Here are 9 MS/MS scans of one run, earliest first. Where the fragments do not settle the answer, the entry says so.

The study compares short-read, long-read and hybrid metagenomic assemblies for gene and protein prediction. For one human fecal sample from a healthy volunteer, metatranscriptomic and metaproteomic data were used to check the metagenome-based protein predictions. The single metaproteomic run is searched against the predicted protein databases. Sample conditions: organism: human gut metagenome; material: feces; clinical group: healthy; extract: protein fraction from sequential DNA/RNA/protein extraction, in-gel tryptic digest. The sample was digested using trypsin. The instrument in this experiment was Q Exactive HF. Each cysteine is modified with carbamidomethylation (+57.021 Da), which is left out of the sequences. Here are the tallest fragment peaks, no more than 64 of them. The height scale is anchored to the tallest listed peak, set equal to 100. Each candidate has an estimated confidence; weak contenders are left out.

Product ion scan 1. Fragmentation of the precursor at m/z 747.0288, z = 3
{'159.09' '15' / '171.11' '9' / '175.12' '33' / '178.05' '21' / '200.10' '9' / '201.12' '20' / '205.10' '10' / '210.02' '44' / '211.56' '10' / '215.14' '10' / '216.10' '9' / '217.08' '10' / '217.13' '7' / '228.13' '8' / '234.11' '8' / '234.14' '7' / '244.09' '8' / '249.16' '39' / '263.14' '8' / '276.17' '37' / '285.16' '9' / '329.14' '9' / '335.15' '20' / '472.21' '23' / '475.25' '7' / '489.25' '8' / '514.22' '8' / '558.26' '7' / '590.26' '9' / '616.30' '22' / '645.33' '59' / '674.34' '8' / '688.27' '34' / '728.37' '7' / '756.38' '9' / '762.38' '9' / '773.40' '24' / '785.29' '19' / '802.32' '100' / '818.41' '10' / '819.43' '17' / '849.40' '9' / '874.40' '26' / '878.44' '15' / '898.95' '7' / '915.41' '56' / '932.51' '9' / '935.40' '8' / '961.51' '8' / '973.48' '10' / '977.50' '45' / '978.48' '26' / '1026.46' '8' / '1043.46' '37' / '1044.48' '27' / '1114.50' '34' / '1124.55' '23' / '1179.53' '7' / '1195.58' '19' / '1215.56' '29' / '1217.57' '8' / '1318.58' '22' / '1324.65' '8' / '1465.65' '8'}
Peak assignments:
- y_1, 175.12
- int. AQ, 200.10
- int. FG, 205.10
- int. LT, 215.14
- int. TD, 217.08
- int. IN, 228.13
- y_2, 335.15
- y_3, 472.21
- b_9 2+, 489.25
- b_6, 674.34
- y_5, 688.27
- b_7-NH3, 756.38
- b_7, 773.40
- y_6-NH3, 785.29
- y_6, 802.32
- b_15 2+, 819.43
- y_7, 915.41
- b_9, 977.50
- y_8-NH3, 1026.46
- y_8, 1043.46
- y_9, 1114.50
- b_10, 1124.55
- b_11, 1195.58
- y_11, 1318.58
- y_12, 1465.65
Sequence: KLTDSEVFGFAQINSEHCR picked at isotope +1 - 0.99
Order not shown by the fragments: K1-E6

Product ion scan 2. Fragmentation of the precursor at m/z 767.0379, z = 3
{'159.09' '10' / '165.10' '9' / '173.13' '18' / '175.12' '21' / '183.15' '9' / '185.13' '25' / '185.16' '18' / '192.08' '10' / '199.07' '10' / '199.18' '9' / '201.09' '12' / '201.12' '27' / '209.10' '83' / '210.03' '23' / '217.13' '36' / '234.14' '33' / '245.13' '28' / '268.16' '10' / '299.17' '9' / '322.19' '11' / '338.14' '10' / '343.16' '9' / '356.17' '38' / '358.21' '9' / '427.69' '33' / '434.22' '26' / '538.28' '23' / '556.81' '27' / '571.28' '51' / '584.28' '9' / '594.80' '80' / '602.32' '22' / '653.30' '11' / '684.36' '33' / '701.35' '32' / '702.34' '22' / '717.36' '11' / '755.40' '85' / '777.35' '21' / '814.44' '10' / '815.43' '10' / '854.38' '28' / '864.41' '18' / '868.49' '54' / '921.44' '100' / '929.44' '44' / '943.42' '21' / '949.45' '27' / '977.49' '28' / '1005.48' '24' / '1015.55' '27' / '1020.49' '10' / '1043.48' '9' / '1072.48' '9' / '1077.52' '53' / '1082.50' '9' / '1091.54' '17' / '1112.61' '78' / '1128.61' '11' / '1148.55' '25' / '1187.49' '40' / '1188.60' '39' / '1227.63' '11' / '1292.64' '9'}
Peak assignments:
- int. IS-CO, 173.13
- int. IA, 185.13
- int. AE, 201.09
- int. IS, 201.12
- b_2, 209.10
- int. PF-CO, 217.13
- y_2, 234.14
- int. PF, 245.13
- int. AIH, 322.19
- int. HAE, 338.14
- b_3, 356.17
- int. PFI, 358.21
- b_8-H2O 2+, 427.69
- y_4, 434.22
- y_10 2+, 556.81
- y_5, 571.28
- b_5, 584.28
- b_6-H2O, 653.30
- y_6, 684.36
- y_7, 755.40
- b_8-H2O, 854.38
- y_8, 868.49
- b_9, 943.42
- y_9, 1015.55
- b_10, 1072.48
- y_10, 1112.61
- b_11, 1187.49
- y_11, 1227.63
Sequence: AHFS(+27.99)ISNSAEDPFIAIHAESK - 0.45; alternatively AHFSIS(+27.99)NSAEDPFIAIHAESK - 0.30; alternatively AHFSISNS(+27.99)AEDPFIAIHAESK - 0.10
The site of the modification is ambiguous.

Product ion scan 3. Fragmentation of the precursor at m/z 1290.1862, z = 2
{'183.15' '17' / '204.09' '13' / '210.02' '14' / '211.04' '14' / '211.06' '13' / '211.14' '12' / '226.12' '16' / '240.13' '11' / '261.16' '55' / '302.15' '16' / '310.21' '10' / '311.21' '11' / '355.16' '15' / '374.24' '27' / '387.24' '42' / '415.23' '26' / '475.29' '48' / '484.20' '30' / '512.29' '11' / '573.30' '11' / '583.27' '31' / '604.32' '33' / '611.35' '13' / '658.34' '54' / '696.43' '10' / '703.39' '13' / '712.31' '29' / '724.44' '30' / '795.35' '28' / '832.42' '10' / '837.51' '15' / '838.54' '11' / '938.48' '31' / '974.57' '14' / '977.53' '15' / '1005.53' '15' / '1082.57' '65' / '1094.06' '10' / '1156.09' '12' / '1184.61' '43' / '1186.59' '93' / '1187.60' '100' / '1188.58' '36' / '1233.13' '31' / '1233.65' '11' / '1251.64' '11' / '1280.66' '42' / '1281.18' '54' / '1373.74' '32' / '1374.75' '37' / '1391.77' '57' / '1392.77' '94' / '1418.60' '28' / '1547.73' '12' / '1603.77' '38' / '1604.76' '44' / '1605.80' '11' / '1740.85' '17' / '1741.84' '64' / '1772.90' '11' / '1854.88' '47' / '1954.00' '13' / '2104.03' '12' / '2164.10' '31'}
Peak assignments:
- a_2, 183.15
- b_2, 211.14
- y_2, 261.16
- int. PGF, 302.15
- int. PIV, 310.21
- y_3, 374.24
- a_4, 387.24
- b_4, 415.23
- y_4, 475.29
- b_5, 512.29
- y_5, 604.32
- y_6, 703.39
- b_7, 724.44
- b_8, 837.51
- b_18 2+, 938.48
- b_9, 974.57
- y_20 2+, 1082.57
- b_21-H2O 2+, 1094.06
- y_21 2+, 1156.09
- y_22 2+, 1184.61
- y_10, 1187.60
- y_23 2+, 1233.13
- precursor-H2O 2+, 1280.66
- precursor-NH3 2+, 1281.18
- b_14-H2O, 1373.74
- b_14-H2O 13C, 1374.75
- b_14, 1391.77
- b_14 13C, 1392.77
- y_14, 1547.73
- y_15, 1604.76
- y_16, 1741.84
- y_17, 1854.88
- y_18, 1954.00
- b_20, 2104.03
- y_20, 2164.10
Sequence: LPGFPIVLHGSSSVPEEEVETINK picked at isotope +1 - 0.99
Order not shown by the fragments: S11-V14, P15-E18, N23-K24

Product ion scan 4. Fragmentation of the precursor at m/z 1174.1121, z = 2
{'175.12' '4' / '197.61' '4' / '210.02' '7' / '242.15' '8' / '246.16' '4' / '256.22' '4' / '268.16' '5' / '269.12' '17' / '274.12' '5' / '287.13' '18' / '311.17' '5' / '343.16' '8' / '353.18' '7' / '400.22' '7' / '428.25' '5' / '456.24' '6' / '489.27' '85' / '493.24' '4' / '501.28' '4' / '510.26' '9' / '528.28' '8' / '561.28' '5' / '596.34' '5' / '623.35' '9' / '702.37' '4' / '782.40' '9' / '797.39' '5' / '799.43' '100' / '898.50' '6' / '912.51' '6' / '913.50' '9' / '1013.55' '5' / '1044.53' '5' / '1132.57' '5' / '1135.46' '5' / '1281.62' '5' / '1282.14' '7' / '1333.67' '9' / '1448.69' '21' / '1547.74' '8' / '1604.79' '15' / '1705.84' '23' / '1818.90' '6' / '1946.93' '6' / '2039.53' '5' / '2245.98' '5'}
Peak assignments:
- int. QI, 242.15
- b_3-H2O, 269.12
- b_3, 287.13
- int. PSSA, 343.16
- b_4, 400.22
- y_5, 489.27
- b_6-H2O, 510.26
- b_6, 528.28
- b_7-H2O, 623.35
- b_9-NH3, 782.40
- b_9, 799.43
- b_10, 898.50
- y_9, 913.50
- y_13, 1333.67
- y_14, 1448.69
- y_15, 1547.74
- y_16, 1604.79
- y_17, 1705.84
- y_18, 1818.90
- y_20, 1946.93
Sequence: GTQIGAITGVDGDFTLPN(+0.98)VPSSAK picked at isotope +1 - 0.90
Order not shown by the fragments: G1-Q3, G5-A6, G12-T15, L16-V19, P20-K24

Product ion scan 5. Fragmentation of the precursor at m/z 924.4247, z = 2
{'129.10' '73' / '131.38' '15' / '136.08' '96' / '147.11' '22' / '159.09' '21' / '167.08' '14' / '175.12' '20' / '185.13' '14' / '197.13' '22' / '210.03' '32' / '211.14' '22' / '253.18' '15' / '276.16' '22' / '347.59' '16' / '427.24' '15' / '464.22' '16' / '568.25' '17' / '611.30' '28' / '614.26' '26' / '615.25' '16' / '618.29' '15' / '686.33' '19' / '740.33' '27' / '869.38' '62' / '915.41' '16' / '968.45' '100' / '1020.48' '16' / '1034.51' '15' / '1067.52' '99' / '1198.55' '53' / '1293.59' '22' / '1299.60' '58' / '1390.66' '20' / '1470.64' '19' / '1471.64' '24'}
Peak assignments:
- y_1, 175.12
- y_4, 464.22
- y_5, 611.30
- y_6, 740.33
- y_7, 869.38
- precursor-H2O 2+, 915.41
- y_8, 968.45
- y_9, 1067.52
- y_10, 1198.55
- y_11, 1299.60
- y_13, 1471.64
Sequence: FGTAGN(+0.98)TMVVEEFMTGR - 0.70; alternatively FGTAGNTMVVEEFMTGR picked at isotope +1 - 0.20
Either deamidation, or the instrument picked a heavier isotope.

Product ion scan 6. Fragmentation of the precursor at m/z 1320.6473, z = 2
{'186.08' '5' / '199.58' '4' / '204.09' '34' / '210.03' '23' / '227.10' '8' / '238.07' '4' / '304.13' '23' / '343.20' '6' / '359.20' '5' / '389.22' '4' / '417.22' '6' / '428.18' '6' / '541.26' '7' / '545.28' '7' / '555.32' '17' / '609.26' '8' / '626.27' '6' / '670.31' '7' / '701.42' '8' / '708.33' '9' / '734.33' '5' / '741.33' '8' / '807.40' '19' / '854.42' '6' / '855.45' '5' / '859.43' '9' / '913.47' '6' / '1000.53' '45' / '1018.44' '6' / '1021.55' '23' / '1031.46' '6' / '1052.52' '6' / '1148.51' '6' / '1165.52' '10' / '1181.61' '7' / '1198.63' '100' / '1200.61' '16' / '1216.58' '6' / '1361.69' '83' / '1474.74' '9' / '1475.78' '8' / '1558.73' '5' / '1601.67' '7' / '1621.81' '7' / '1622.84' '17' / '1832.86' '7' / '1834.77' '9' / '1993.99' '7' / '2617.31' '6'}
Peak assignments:
- b_3, 304.13
- int. LQT, 343.20
- b_4, 417.22
- int. PSDQ, 428.18
- int. PSDQI, 541.26
- b_5, 545.28
- int. PSDQIE, 670.31
- y_6, 701.42
- y_9, 1000.53
- b_10, 1018.44
- b_11, 1165.52
- y_11-NH3, 1181.61
- y_11, 1198.63
- y_12, 1361.69
- y_18, 1993.99
Sequence: TAMLQTGEADFIYPTPSDQIEAIK picked at isotope +1 - 0.90
Order not shown by the fragments: T1-M3, G7-D10, P14-T15, P16-D18, Q19-K24

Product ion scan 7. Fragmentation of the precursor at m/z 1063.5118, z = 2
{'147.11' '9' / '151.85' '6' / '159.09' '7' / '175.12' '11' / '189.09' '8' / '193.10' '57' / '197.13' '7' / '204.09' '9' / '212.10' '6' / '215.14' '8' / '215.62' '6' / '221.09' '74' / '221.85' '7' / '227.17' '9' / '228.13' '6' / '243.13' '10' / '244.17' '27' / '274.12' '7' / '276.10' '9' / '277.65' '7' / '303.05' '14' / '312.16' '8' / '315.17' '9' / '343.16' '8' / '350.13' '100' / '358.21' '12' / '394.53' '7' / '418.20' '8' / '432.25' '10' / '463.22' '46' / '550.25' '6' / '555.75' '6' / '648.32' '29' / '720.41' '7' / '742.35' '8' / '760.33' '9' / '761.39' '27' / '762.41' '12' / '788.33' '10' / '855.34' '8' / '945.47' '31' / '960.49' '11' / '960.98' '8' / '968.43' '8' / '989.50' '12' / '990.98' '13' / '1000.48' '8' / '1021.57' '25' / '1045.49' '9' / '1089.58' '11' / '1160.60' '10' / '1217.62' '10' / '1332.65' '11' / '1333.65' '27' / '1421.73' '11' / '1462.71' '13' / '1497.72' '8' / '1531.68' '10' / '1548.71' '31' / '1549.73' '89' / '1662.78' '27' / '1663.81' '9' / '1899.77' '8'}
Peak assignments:
- y_1, 147.11
- int. ST, 189.09
- a_2, 193.10
- int. EL-CO, 215.14
- b_2, 221.09
- int. LI, 227.17
- int. EL, 243.13
- y_2, 244.17
- b_3, 350.13
- y_4, 432.25
- b_4, 463.22
- y_6, 648.32
- y_7, 761.39
- y_9, 989.50
- y_11, 1217.62
- y_12, 1332.65
- y_12 13C, 1333.65
- y_14-NH3, 1531.68
- y_14, 1548.71
Sequence: GYELISEDEVDIISESTPK picked at isotope +2 - 0.99
Order not shown by the fragments: G1-Y2, S6-E7, E9-V10, D11-I12, S14-E15, S16-T17

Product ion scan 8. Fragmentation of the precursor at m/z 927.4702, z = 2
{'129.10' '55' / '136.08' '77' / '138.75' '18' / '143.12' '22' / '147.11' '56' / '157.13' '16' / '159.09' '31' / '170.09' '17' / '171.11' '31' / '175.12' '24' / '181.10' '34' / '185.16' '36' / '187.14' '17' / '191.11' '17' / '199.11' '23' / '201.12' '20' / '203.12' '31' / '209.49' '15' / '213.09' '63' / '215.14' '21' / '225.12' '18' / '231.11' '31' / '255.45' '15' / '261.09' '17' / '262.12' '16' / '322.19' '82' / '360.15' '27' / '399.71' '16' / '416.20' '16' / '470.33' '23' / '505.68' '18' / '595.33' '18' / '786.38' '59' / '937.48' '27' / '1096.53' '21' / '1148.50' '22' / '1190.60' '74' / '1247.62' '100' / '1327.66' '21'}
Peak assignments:
- y_1, 175.12
- a_2, 203.12
- b_2, 231.11
- y_2, 322.19
- b_3, 360.15
- y_8, 937.48
- y_11, 1190.60
- y_12, 1247.62
Sequence: VMEFVGPGVSNLSVDFR picked at isotope +1 - 0.90
Order not shown by the fragments: V1-M2, F4-V5, P7-V9, S10-D15

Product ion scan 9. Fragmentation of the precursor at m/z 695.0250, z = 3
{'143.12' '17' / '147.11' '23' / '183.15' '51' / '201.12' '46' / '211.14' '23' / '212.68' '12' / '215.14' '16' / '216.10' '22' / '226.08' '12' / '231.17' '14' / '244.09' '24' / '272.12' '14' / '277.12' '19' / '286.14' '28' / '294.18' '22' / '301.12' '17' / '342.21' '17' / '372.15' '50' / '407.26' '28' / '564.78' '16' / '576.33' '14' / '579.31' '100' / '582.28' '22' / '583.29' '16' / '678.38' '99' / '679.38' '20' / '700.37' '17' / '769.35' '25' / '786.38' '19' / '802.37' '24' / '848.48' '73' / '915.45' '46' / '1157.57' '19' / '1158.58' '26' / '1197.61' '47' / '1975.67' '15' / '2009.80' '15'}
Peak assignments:
- y_1, 147.11
- int. PI-CO, 183.15
- int. PI, 211.14
- a_2, 216.10
- b_2-H2O, 226.08
- b_2, 244.09
- int. VGD, 272.12
- int. VAD, 286.14
- y_2, 294.18
- b_3, 301.12
- b_4, 372.15
- y_3, 407.26
- y_5, 579.31
- b_6, 582.28
- y_6, 678.38
- b_8-NH3, 769.35
- b_8, 786.38
- y_8, 848.48
- y_11, 1197.61
Sequence: NEGAPIFGVADYGIVGDLFK picked at isotope +1 - 0.99
Order not shown by the fragments: N1-E2, P5-I6, F7-G8, A10-Y12, G13-I14, G16-D17